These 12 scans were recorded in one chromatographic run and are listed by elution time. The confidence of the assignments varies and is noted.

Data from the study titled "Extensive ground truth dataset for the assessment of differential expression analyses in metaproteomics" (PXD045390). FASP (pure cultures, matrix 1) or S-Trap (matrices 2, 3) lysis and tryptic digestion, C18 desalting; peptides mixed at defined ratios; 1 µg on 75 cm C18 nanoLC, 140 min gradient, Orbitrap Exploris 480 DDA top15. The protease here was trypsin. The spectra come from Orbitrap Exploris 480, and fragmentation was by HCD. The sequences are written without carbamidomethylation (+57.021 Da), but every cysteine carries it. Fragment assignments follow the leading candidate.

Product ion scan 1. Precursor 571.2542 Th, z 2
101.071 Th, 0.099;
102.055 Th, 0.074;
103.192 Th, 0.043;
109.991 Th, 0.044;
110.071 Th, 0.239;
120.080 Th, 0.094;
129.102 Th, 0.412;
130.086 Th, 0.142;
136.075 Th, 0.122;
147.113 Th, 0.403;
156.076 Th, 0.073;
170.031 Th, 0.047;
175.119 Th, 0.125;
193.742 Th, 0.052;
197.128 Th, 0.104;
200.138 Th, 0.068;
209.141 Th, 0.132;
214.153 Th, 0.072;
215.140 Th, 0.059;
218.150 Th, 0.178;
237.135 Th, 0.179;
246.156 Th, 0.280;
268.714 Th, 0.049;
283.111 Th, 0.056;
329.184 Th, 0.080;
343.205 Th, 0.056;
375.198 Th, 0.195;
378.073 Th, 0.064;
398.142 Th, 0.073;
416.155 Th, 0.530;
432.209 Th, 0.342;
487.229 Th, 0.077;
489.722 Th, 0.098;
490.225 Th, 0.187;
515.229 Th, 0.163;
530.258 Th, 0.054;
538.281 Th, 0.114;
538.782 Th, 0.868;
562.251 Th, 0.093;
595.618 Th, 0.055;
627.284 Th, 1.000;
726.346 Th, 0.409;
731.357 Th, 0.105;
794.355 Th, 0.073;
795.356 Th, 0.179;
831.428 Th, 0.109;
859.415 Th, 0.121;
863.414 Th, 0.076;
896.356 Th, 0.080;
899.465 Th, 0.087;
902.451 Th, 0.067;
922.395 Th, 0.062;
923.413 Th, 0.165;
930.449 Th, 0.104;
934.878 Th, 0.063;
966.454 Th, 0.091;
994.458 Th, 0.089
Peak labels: 175.119 y1, 246.156 y2, 375.198 y3, 490.225 y4, 627.284 y5, 726.346 y6, 863.414 y7, 432.209 y7^2+, 489.722 y8^2+, 416.155 b3, 515.229 b4, 896.356 b7, 398.142 b3-H2O, 487.229 a4, 562.251 prec-H2O^2+, 209.141 internal HV-CO, 237.135 internal HV, 102.055 Imm-E, 110.071 Imm-H, 136.075 Imm-Y
Match: YDHVHDEAR
Certainty: confident
Lower-ranked matches: none

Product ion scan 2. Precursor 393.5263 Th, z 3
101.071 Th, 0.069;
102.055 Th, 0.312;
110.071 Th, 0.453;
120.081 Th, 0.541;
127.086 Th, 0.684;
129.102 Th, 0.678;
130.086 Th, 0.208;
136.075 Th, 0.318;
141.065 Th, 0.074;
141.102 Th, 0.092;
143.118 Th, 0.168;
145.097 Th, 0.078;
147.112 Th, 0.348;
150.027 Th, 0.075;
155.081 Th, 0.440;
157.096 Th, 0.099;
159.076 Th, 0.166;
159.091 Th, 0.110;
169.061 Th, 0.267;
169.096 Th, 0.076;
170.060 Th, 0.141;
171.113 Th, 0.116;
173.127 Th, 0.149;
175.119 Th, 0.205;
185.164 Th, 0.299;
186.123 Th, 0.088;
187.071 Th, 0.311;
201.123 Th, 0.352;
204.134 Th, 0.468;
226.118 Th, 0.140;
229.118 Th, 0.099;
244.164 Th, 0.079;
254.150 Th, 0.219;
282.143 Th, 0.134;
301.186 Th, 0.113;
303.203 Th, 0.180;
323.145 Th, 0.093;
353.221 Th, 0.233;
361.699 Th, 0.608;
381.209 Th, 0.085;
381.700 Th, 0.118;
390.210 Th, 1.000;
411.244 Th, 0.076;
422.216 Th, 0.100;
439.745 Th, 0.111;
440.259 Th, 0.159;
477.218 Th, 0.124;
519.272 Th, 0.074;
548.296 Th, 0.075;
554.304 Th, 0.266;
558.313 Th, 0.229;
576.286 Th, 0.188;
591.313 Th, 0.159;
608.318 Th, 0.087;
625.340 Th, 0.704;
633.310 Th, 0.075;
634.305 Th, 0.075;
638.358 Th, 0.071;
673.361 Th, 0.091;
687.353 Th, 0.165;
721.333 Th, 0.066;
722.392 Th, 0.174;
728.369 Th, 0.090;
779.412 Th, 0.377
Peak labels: 175.119 y1, 591.313 y5, 728.369 y6, 229.118 b2, 186.123 y3-H2O^2+, 201.123 a2, 110.071 Imm-H, 136.075 Imm-Y
Match: IDGYHSDITR at M+2
Certainty: unlikely
Lower-ranked matches: IDGYHSDLTR at M+2 - unlikely
These differ only by I and L, which have the same mass.

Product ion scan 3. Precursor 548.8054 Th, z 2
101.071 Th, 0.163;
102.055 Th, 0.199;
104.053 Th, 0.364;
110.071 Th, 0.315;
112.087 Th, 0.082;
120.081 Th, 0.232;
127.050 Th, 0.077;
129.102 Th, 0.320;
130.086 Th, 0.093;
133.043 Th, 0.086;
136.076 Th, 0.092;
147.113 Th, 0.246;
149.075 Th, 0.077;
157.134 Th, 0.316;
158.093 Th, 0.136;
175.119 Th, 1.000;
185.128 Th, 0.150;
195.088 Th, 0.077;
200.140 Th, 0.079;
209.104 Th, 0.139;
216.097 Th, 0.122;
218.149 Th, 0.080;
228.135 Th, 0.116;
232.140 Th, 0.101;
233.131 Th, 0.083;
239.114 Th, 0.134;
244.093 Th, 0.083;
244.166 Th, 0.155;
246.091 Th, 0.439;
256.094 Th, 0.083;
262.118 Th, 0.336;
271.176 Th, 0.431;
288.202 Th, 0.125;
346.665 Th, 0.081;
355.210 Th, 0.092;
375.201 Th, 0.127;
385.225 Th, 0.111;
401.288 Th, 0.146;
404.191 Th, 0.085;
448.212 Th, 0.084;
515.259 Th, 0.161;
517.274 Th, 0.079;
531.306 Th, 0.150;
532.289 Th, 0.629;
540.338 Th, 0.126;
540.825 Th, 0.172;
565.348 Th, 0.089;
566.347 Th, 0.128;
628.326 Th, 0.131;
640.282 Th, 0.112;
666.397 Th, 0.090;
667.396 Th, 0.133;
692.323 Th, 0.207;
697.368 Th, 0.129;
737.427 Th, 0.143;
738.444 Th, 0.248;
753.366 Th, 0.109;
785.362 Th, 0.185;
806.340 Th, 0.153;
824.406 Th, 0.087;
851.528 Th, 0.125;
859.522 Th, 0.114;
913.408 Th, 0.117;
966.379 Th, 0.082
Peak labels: 147.113 y1, 218.149 y2, 355.210 y3, 565.348 y5, 666.397 y6, 737.427 y7, 246.091 b2, 129.102 y1-H2O, 130.086 y1-NH3, 200.140 y2-H2O, 104.053 Imm-M, 110.071 Imm-H, 566.347 y5 isotope, 667.396 y6 isotope
Match: MNIATPIHAK at M+1
Certainty: probable
Lower-ranked matches: none

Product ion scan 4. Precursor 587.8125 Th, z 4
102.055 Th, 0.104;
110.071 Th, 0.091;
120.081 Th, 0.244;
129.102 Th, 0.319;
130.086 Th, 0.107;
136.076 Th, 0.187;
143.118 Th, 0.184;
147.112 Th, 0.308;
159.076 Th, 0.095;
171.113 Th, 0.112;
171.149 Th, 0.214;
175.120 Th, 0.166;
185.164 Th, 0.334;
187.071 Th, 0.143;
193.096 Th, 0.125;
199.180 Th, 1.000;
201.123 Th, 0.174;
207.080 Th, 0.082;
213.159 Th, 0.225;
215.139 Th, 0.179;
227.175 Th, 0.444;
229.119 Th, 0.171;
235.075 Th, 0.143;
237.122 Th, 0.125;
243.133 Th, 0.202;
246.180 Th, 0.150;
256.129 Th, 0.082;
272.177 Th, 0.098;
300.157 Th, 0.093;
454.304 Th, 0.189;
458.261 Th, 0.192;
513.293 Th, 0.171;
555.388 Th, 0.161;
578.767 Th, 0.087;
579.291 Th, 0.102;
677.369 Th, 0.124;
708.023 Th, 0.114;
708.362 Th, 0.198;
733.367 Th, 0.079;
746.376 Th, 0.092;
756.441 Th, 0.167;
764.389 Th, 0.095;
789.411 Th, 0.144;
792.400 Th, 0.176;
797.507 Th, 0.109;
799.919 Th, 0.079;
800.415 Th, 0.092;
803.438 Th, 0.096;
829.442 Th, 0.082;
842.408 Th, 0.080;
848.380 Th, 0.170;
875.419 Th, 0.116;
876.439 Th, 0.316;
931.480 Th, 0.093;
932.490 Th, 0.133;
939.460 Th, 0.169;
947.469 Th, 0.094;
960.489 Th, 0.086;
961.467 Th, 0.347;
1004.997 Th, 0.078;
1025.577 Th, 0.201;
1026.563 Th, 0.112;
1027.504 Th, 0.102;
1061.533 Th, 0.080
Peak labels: 147.112 y1, 246.180 y2, 555.388 y5, 1025.577 y9, 513.293 y9^2+, 764.389 y14^2+, 799.919 y15^2+, 579.291 y16^3+, 947.469 y18^2+, 1004.997 y19^2+, 1061.533 y20^2+, 708.023 y20^3+, 227.175 b2, 129.102 y1-H2O, 130.086 y1-NH3, 803.438 b8-H2O, 199.180 a2, 300.157 internal IDA, 110.071 Imm-H, 708.362 y20^3+ isotope, 800.415 y15^2+ isotope
Match: ILIDASHAN(deam)SGKDPMNQPLVVK
Certainty: likely
Lower-ranked matches: ILIDASHANSGKDPMN(deam)QPLVVK - unlikely
Too few site-determining ions to place the modification firmly.

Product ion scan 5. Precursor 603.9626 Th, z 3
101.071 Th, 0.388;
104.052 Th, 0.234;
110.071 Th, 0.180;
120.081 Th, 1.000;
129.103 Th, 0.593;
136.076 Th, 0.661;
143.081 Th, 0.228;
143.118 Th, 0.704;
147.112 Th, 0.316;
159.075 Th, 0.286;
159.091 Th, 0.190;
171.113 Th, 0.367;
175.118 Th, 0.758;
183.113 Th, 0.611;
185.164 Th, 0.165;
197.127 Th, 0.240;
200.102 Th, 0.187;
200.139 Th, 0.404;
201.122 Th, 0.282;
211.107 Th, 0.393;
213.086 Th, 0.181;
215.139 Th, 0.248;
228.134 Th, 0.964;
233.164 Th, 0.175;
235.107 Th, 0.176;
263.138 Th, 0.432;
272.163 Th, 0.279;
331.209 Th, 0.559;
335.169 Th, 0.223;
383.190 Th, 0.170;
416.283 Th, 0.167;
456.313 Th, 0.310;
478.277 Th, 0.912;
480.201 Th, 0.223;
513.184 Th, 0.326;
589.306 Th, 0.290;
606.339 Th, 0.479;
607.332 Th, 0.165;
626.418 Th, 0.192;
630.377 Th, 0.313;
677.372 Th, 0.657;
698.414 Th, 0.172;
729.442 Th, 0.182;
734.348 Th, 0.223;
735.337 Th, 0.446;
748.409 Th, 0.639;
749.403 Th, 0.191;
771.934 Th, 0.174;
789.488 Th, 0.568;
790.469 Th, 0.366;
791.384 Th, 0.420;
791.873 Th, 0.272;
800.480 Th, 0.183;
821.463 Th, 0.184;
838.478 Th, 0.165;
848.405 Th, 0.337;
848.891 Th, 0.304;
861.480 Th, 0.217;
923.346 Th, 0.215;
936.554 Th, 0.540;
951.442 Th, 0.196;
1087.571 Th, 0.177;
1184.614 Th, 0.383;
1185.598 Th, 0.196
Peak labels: 175.118 y1, 331.209 y3, 478.277 y4, 606.339 y5, 677.372 y6, 748.409 y7, 735.337 y13^2+, 791.873 y14^2+, 848.891 y15^2+, 228.134 b2, 480.201 b4, 589.306 y5-NH3, 1184.614 y11-NH3, 211.107 b2-NH3, 200.139 a2, 143.081 internal AA, 200.102 internal AQ, 101.071 Imm-Q, 120.081 Imm-F
Match: LNIDENPELAAQFGVR plus an aluminium ion in place of three protons (+23.958 Da), site not determined
Certainty: probable
Lower-ranked matches: none

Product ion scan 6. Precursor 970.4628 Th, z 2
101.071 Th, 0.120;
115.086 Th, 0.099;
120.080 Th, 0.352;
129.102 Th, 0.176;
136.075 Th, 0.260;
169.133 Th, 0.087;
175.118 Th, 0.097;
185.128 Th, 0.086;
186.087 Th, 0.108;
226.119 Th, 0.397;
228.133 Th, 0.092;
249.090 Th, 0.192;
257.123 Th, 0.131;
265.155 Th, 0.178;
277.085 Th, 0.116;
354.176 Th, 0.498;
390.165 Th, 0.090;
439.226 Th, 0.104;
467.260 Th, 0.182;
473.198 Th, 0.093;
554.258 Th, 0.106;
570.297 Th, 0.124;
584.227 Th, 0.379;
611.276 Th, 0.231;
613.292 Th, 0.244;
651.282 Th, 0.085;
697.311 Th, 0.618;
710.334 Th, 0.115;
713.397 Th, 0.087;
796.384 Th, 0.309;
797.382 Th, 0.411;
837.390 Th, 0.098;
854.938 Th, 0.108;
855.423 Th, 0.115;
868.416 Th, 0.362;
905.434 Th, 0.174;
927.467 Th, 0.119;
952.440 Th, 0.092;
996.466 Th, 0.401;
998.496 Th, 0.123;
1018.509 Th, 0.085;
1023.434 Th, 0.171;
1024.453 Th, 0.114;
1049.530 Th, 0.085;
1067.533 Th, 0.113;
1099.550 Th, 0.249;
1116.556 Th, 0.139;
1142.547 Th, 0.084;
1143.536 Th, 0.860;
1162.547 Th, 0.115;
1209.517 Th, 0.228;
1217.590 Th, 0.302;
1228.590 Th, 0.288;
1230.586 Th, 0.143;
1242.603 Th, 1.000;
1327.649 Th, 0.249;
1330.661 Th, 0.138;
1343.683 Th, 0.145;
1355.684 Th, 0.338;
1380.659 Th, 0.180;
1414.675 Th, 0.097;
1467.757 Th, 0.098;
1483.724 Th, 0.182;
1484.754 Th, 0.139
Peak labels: 175.118 y1, 439.226 y3, 554.258 y4, 611.276 y5, 710.334 y6, 797.382 y7, 868.416 y8, 996.466 y9, 1143.536 y10, 1242.603 y11, 1355.684 y12, 854.938 y15^2+, 584.227 b5, 697.311 b6, 796.384 b7, 1142.547 b10, 613.292 y11-NH3^2+, 226.119 internal PQ, 257.123 internal QQ, 354.176 internal PQQ, 467.260 internal PQQI, 713.397 internal PQQIVF, 101.071 Imm-Q, 120.080 Imm-F, 136.075 Imm-Y
Match: DDPQQIVFQASVGDYTR at M+1
Certainty: confident
Lower-ranked matches: none

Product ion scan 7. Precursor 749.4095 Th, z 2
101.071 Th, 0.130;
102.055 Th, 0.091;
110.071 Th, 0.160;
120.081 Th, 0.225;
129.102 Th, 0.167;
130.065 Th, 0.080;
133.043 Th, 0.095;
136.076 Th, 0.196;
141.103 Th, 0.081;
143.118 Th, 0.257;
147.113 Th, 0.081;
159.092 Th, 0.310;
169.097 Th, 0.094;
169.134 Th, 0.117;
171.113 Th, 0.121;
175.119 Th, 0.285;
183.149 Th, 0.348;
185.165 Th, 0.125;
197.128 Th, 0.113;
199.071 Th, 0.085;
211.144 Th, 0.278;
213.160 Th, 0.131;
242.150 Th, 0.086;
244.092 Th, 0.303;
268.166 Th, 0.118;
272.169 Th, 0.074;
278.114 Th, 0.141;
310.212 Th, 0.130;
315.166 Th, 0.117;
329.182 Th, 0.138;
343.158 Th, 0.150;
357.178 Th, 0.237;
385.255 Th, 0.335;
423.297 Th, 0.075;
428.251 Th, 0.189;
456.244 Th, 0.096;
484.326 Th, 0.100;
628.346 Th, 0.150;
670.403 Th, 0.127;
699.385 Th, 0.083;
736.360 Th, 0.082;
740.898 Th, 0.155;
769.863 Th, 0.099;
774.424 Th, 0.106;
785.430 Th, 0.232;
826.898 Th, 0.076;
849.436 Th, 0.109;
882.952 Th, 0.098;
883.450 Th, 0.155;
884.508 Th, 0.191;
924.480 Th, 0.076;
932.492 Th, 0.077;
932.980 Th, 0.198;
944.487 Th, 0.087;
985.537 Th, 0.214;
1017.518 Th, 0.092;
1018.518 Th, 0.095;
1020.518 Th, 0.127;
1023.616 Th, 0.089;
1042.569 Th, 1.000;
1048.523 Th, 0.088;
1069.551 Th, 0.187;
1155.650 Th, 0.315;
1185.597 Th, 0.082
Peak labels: 175.119 y1, 385.255 y3, 484.326 y4, 670.403 y5, 785.430 y6, 884.508 y7, 985.537 y8, 1042.569 y9, 1155.650 y10, 343.158 b4, 456.244 b5, 315.166 a4, 428.251 a5, 740.898 prec-NH3^2+, 242.150 internal GAI, 244.092 internal N(deam)GA, 310.212 internal VPI, 357.178 internal N(deam)GAI, 159.092 Imm-W
Match: VN(deam)GAIGTVDWVPIR
Certainty: probable
Lower-ranked matches: none

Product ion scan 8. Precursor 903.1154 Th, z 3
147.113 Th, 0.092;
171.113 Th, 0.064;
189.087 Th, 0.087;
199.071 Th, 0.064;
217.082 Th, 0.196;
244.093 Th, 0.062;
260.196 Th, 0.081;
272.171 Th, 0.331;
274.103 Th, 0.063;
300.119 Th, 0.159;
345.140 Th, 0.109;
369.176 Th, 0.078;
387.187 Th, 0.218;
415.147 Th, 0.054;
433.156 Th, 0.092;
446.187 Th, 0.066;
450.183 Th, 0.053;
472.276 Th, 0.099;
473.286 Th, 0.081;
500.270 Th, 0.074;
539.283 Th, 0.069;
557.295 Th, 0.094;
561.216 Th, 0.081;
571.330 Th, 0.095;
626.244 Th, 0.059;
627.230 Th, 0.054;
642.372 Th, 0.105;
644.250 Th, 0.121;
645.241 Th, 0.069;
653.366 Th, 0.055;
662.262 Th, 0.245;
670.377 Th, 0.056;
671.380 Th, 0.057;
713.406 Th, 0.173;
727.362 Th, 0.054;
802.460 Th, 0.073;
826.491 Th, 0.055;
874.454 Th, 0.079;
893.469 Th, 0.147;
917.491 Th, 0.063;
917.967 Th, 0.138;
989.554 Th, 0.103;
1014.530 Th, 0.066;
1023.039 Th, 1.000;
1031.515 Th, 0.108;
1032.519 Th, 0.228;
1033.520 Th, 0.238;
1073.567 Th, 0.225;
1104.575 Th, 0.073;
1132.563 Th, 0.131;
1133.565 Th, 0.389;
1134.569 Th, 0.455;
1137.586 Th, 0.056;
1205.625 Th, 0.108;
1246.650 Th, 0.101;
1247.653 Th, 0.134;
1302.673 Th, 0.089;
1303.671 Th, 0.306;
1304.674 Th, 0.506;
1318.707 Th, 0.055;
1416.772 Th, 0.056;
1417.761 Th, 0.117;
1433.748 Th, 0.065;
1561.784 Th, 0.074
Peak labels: 272.171 y2, 571.330 y5, 642.372 y6, 713.406 y7, 826.491 y8, 989.554 y9, 1104.575 y10, 1205.625 y11, 1318.707 y12, 1433.748 y13, 1561.784 y14, 874.454 y16^2+, 917.967 y17^2+, 1023.039 y19^2+, 1073.567 y20^2+, 1137.586 y21^2+, 217.082 b2, 433.156 b4, 561.216 b5, 662.262 b6, 1014.530 y19-NH3^2+, 199.071 b2-H2O, 300.119 b3-H2O, 415.147 b4-H2O, 644.250 b6-H2O, 645.241 b6-NH3, 189.087 a2, 244.093 internal DQ, 345.140 internal TDQ, 446.187 internal TTDQ
Match: DTTDQTPLSSVQDLTDYIAAGNKPR at M+1
Certainty: confident
Lower-ranked matches: none

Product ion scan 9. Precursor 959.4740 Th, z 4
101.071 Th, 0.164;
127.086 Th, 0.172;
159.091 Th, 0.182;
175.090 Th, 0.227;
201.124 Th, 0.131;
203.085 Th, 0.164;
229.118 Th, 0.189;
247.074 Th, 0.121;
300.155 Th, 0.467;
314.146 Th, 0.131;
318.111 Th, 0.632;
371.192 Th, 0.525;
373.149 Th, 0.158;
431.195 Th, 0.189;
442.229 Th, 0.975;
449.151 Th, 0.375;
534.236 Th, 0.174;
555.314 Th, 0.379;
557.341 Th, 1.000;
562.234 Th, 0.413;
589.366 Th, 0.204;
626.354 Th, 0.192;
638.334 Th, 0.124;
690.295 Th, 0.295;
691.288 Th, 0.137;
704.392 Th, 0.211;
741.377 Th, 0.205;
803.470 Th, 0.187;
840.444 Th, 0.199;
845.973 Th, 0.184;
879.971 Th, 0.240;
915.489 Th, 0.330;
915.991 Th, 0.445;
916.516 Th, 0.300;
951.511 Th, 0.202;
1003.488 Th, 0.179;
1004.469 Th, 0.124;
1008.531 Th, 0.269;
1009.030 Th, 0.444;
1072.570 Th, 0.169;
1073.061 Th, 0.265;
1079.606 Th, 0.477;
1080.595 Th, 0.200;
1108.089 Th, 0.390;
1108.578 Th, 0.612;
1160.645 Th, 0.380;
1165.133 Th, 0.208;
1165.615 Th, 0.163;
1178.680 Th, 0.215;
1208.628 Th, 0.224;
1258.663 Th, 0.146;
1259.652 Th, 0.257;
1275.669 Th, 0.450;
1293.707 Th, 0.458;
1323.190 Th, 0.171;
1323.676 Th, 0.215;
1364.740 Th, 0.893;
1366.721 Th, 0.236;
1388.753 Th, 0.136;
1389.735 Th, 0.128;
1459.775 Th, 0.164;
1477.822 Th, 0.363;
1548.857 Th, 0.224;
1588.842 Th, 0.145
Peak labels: 557.341 y5, 1160.645 y11, 1275.669 y12, 638.334 y12^2+, 1388.753 y13, 1459.775 y14, 1588.842 y15, 879.971 y17^2+, 915.489 y18^2+, 1008.531 y19^2+, 1072.570 y20^2+, 1108.089 y21^2+, 1258.663 y24^2+, 203.085 b2, 318.111 b3, 449.151 b4, 562.234 b5, 690.295 b6, 175.090 a2, 300.155 internal AVE, 314.146 internal QGQ, 371.192 internal AAVE, 101.071 Imm-Q, 159.091 Imm-W, 915.991 y18^2+ isotope, 1009.030 y19^2+ isotope
Match: AMDMIQGQQTSGATSIAQWAAVEALN(deam)GTQGFIPANKK
Certainty: probable
Lower-ranked matches: none

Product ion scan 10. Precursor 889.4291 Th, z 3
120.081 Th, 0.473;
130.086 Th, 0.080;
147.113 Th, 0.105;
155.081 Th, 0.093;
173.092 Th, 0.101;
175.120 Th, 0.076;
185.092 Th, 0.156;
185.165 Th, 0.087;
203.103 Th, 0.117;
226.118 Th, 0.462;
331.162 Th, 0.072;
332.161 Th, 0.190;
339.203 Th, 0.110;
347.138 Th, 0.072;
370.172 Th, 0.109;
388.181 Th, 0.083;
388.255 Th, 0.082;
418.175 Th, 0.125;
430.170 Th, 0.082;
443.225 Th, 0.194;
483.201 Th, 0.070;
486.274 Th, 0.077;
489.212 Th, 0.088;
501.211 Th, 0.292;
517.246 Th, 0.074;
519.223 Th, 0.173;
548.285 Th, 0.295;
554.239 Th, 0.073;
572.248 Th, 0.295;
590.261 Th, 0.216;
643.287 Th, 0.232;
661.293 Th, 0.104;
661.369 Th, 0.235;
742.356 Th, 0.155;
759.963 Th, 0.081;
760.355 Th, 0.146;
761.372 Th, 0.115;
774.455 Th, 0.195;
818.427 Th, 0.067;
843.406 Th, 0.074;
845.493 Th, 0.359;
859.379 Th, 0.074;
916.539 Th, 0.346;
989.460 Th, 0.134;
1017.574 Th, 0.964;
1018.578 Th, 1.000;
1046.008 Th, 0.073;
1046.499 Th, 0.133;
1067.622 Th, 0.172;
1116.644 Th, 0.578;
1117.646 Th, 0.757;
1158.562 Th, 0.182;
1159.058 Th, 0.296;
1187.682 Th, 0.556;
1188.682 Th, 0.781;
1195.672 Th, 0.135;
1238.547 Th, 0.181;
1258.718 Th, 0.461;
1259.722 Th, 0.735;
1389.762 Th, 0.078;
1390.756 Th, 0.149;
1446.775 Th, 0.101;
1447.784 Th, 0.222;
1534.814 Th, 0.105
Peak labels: 175.120 y1, 1238.547 y11, 859.379 y16^2+, 989.460 y18^2+, 1046.008 y19^2+, 1158.562 y21^2+, 203.103 b2, 554.239 y9-NH3^2+, 185.092 b2-H2O, 332.161 b3-H2O, 120.081 Imm-F, 1159.058 y21^2+ isotope
Match: TTFPQIFIGADHVGGCDDLFALDR at M+1
Certainty: probable
Lower-ranked matches: none

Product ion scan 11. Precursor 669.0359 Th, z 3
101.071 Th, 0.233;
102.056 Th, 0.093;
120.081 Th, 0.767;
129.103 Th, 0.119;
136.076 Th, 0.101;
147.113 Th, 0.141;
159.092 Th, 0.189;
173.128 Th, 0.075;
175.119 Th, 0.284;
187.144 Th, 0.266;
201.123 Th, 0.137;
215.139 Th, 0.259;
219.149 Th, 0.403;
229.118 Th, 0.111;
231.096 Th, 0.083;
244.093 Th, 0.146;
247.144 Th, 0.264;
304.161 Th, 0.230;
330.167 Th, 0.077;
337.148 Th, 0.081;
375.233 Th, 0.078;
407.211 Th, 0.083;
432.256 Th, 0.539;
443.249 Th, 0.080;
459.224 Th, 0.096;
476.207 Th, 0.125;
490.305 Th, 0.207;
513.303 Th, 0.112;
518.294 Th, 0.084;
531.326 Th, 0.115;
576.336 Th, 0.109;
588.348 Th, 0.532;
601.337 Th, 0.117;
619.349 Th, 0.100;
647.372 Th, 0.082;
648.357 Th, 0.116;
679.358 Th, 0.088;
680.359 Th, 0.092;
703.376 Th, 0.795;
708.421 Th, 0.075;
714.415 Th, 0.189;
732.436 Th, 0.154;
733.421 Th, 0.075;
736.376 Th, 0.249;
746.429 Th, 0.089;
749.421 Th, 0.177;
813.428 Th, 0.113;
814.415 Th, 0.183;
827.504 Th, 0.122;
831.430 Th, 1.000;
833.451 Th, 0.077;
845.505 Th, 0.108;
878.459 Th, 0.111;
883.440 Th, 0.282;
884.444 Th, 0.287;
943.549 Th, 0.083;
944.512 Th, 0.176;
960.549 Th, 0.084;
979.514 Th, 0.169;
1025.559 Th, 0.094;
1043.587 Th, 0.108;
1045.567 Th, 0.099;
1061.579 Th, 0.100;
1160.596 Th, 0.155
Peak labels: 175.119 y1, 375.233 y3, 432.256 y4, 531.326 y5, 588.348 y6, 703.376 y7, 831.430 y8, 944.512 y9, 1045.567 y10, 1160.596 y11, 247.144 b2, 518.294 b5, 619.349 b6, 732.436 b7, 845.505 b8, 960.549 b9, 1061.579 b10, 813.428 y8-H2O, 814.415 y8-NH3, 407.211 y8-H2O^2+, 601.337 b6-H2O, 714.415 b7-H2O, 827.504 b8-H2O, 1043.587 b10-H2O, 219.149 a2, 490.305 a5, 173.128 internal SI-CO, 187.144 internal LT-CO, 201.123 internal SI, 215.139 internal LT, 229.118 internal LD, 244.093 internal QN(deam), 330.167 internal LDT, 443.249 internal TLLD, 101.071 Imm-Q, 120.081 Imm-F
Match: VFTGLTLLDTIQN(deam)GVGSIR
Certainty: confident
Lower-ranked matches: none

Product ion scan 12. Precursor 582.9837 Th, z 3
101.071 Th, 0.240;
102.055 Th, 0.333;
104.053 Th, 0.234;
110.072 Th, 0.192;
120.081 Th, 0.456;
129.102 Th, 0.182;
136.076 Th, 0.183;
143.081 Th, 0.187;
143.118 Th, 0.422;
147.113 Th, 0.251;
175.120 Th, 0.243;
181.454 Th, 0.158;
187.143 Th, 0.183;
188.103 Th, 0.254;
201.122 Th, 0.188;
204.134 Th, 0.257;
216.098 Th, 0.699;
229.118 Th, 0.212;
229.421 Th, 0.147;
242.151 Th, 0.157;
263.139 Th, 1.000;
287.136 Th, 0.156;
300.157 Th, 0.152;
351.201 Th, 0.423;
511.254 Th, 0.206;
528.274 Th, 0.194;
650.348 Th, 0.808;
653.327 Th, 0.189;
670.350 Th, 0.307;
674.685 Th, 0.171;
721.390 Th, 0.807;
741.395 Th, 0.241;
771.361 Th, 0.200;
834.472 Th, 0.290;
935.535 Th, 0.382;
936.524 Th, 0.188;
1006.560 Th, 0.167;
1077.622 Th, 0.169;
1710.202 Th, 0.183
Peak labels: 147.113 y1, 204.134 y2, 351.201 y3, 650.348 y6, 721.390 y7, 834.472 y8, 935.535 y9, 1006.560 y10, 216.098 b2, 287.136 b3, 528.274 b6, 670.350 b8, 741.395 b9, 129.102 y1-H2O, 511.254 b6-NH3, 653.327 b8-NH3, 188.103 a2, 143.081 internal AA, 242.151 internal AAV, 300.157 internal GEL, 102.055 Imm-E, 120.081 Imm-F
Match: NTAAAVAAAATLAGELFGK
Certainty: likely
Lower-ranked matches: NTAAAVAAAATLAADLFGK - unlikely
More than one peptide fits the precursor and some of the fragments.